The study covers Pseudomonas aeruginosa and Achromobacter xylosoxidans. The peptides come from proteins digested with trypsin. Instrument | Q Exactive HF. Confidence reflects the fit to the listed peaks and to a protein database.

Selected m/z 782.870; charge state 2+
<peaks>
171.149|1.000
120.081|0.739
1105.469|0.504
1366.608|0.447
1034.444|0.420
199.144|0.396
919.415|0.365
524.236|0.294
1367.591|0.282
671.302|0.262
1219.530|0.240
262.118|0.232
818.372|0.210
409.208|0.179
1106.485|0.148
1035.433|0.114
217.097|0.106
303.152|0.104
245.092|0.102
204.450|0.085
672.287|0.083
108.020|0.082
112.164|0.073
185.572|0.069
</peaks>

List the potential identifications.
{"VVFNADTFFDFDK": "99%"}

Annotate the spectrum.
F immonium = 120.081 | a2 = 171.149 | b2 = 199.144 | internal-FN = 262.118 | y3 = 409.208 | y4 = 524.236 | y5 = 671.302 | y6 = 818.372 | y7 = 919.415 | y8 = 1034.444 | y9 = 1105.469 | y10 = 1219.530 | y11 = 1366.608